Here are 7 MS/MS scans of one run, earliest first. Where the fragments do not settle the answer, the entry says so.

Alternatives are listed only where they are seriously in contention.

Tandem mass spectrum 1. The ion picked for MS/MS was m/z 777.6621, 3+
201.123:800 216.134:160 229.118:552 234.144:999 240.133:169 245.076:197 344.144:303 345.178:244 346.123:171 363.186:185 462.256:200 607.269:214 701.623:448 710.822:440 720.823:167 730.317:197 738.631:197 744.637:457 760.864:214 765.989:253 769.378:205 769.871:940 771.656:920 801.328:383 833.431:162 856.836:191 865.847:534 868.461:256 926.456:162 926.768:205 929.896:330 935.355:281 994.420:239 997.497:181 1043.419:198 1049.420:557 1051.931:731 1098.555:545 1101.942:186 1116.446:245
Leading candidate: VEDEKEGSEDENDNEKVESK plus a sodium ion in place of a proton (+21.982 Da), site not determined
Posterior probability: 90%
Competing matches: nothing close
Fragment matches: 234.144 (y2 +SK), 363.186 (y3 +E), 462.256 (y4 +V), 833.431 (y7 +NEK), 607.269 (y10^2+ +E[+21.9819]ND), 801.328 (y14^2+), 865.847 (y15^2+ +E), 929.896 (y16^2+ +K), 994.420 (y17^2+ +E), 1051.931 (y18^2+ +D), 701.623 (y18^3+), 1116.446 (y19^2+ +E), 744.637 (y19^3+), 229.118 (b2 +VE), 344.144 (b3 +D), 730.317 (b6 +EKE), 935.355 (b16^2+), 1049.420 (b18^2+ +VE), 216.134 (y2-H2O), 345.178 (y3-H2O), 856.836 (y15-H2O^2+), 1043.419 (y18-NH3^2+), 201.123 (a2), 771.656 (p-H2O^3+), 245.076 (internal-ED)

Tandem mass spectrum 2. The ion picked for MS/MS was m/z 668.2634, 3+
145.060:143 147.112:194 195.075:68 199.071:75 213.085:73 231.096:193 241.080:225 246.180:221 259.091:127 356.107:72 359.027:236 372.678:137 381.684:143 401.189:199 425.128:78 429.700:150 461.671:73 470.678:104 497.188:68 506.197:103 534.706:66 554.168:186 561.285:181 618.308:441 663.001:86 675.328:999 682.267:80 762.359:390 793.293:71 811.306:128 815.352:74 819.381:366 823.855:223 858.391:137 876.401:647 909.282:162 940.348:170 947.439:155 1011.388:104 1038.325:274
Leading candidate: EEDS[+79.9663]EKEEAGGSGGGEEVK
Posterior probability: 90%
Competing matches: nothing close
Fragment matches: 147.112 (y1 +K), 246.180 (y2 +V), 561.285 (y5 +GEE), 618.308 (y6 +G), 675.328 (y7 +G), 762.359 (y8 +S), 381.684 (y8^2+), 819.381 (y9 +G), 876.401 (y10 +G), 947.439 (y11 +A), 259.091 (b2 +EE), 372.678 (y8-H2O^2+), 401.189 (y9-H2O^2+), 858.391 (y10-H2O), 429.700 (y10-H2O^2+), 823.855 (y17-H3PO4^2+), 241.080 (b2-H2O), 356.107 (b3-H2O), 909.282 (b7-H2O), 1038.325 (b8-H2O), 231.096 (a2), 145.060 (internal-GS)

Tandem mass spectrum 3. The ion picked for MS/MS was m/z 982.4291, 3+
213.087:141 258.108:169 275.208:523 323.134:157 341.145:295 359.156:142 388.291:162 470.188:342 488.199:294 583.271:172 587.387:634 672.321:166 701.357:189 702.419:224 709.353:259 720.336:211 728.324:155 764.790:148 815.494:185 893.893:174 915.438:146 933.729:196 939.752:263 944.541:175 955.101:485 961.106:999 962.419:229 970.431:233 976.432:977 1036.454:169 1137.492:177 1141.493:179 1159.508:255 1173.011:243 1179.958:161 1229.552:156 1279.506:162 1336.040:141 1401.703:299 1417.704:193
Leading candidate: ETQELAKDEDMAEPDNM[+15.9949]EIDAQIKK, carrying a calcium ion in place of two protons (+37.947 Da) at an undetermined site
Posterior probability: 45%
Competing matches: ETQELAKDEDM[+15.9949]AEPDNMEIDAQIKK + a calcium ion in place of two protons (+37.947 Da) (site open) (35%); ETQELAKDEDMAEP[+15.9949]DNMEIDAQIKK with a calcium ion in place of two protons (+37.947 Da) (unlocalised) (5%)
Positional isomers that this scan does not fully resolve.
Fragment matches, assuming the first: 275.208 (y2 +KK), 388.291 (y3 +I), 587.387 (y5 +AQ), 702.419 (y6 +D), 815.494 (y7 +I), 944.541 (y8 +E), 1417.704 (y12), 709.353 (y12^2+), 893.893 (y15^2+ +MAE[+37.9469]), 1137.492 (y19^2+), 1173.011 (y20^2+ +A), 1229.552 (y21^2+ +L), 359.156 (b3 +ETQ), 488.199 (b4 +E), 672.321 (b6 +LA), 915.438 (b8 +KD), 1159.508 (b10 +ED), 764.790 (b13^2+ +MAE[+37.9469]), 1179.958 (b20^2+), 1279.506 (b22^2+ +AQ), 1336.040 (b23^2+ +I), 213.087 (b2-H2O), 341.145 (b3-H2O), 470.188 (b4-H2O), 583.271 (b5-H2O), 1141.493 (b10-H2O), 976.432 (p-H2O^3+), 258.108 (internal-QE)

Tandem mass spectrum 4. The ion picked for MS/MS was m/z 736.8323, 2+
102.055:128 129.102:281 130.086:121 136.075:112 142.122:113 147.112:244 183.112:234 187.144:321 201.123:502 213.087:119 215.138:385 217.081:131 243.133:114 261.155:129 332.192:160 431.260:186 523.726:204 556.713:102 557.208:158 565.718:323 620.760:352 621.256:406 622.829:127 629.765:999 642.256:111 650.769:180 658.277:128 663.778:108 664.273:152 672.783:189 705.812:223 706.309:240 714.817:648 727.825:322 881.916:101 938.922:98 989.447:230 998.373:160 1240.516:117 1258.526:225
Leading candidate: LTPDYDALDVANK and a calcium ion in place of two protons (+37.947 Da), position not fixed by the fragments
Posterior probability: 90%
Competing matches: nothing close
Fragment matches: 147.112 (y1 +K), 261.155 (y2 +N), 332.192 (y3 +A), 431.260 (y4 +V), 523.726 (y9^2+), 1258.526 (y11 +PD), 629.765 (y11^2+), 215.138 (b2 +LT), 129.102 (y1-H2O), 130.086 (y1-NH3), 1240.516 (y11-H2O), 620.760 (y11-H2O^2+), 621.256 (y11-NH3^2+), 187.144 (a2), 727.825 (p-H2O^2+), 213.087 (internal-PD), 136.075 (immonium Y)

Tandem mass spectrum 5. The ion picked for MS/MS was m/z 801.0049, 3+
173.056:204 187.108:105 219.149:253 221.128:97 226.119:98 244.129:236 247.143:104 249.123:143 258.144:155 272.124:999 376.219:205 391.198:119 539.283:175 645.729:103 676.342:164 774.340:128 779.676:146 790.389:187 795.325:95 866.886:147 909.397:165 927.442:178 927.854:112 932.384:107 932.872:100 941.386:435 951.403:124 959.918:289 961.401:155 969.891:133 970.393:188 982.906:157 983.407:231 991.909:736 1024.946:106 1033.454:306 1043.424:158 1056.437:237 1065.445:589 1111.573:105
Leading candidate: GDVFTC[+45.9877]SVMHEALHNHYTQK + a potassium ion in place of a proton (+37.956 Da) (site open)
Posterior probability: 40%
Competing matches: nothing close
Fragment matches: 376.219 (y3 +TQK), 539.283 (y4 +Y), 676.342 (y5 +H), 790.389 (y6 +N), 927.442 (y7 +H), 1111.573 (y9 +AL), 866.886 (y14^2+), 941.386 (y15^2+ +C[+45.9877]), 991.909 (y16^2+ +T), 1065.445 (y17^2+ +F), 173.056 (b2 +GD), 272.124 (b3 +V), 645.729 (b11^2+), 258.144 (y2-NH3), 932.384 (y15-H2O^2+), 932.872 (y15-NH3^2+), 982.906 (y16-H2O^2+), 983.407 (y16-NH3^2+), 1056.437 (y17-H2O^2+), 244.129 (a3), 795.325 (p-NH3^3+), 187.108 (internal-SV), 219.149 (internal-VF-CO), 221.128 (internal-FT-CO), 247.143 (internal-VF), 249.123 (internal-FT)

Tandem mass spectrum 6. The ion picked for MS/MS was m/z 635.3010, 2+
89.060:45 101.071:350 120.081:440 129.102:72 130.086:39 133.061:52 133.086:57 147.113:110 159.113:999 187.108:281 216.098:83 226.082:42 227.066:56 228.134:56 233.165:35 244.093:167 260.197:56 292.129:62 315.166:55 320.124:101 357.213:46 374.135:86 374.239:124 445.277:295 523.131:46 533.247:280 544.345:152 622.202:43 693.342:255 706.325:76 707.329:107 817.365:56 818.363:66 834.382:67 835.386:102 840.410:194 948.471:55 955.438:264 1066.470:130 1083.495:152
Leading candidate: SVQDFC[+45.9877]VANLK
Posterior probability: 90%
Competing matches: nothing close
Fragment matches: 147.113 (y1 +K), 260.197 (y2 +L), 374.239 (y3 +N), 445.277 (y4 +A), 544.345 (y5 +V), 693.342 (y6 +C[+45.9877]), 840.410 (y7 +F), 955.438 (y8 +D), 1083.495 (y9 +Q), 187.108 (b2 +SV), 315.166 (b3 +Q), 129.102 (y1-H2O), 130.086 (y1-NH3), 357.213 (y3-NH3), 1066.470 (y9-NH3), 533.247 (y9-H2O^2+), 159.113 (a2), 216.098 (internal-QD-CO), 228.134 (internal-VQ), 244.093 (internal-QD), 101.071 (immonium Q), 120.081 (immonium F)

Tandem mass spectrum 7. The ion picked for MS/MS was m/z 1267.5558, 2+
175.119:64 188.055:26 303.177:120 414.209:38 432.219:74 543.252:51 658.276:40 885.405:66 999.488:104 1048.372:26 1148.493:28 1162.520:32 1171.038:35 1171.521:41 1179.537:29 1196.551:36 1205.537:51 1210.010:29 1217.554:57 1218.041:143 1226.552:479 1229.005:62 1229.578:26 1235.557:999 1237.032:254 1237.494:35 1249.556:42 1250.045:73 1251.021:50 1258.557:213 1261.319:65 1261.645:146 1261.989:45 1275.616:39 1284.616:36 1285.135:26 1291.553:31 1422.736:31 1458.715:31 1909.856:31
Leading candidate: EQQNAFYEILNM[+15.9949]PNLNEEQR + a potassium ion in place of a proton (+37.956 Da) (site open)
Posterior probability: 40%
Competing matches: nothing close
Fragment matches: 175.119 (y1 +R), 303.177 (y2 +Q), 432.219 (y3 +E), 999.488 (y8), 1048.372 (b8), 414.209 (y3-H2O), 543.252 (y4-H2O), 658.276 (y5-NH3), 885.405 (y7-NH3), 1422.736 (y12-CH4SO), 1909.856 (b16-CH4SO), 1235.557 (p-CH4SO^2+), 1258.557 (p-H2O^2+)

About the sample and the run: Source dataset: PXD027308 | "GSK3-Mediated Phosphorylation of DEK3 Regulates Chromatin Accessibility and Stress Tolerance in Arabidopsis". Sample from Arabidopsis thaliana. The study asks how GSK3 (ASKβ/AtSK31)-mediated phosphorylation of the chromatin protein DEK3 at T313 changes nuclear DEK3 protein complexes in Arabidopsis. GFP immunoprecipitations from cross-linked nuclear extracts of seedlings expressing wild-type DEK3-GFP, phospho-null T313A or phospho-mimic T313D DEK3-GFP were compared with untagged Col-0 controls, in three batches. Conditions of this sample: material: seedling nuclei; time: 10 days old; genotype: DEK3 T313D-GFP (phospho-mimic); treatment: GFP immunoprecipitation; extract: anti-GFP pull-down of cross-linked nuclear extract. Digestion was done with trypsin. Recorded with HCD fragmentation (instrument: Q Exactive).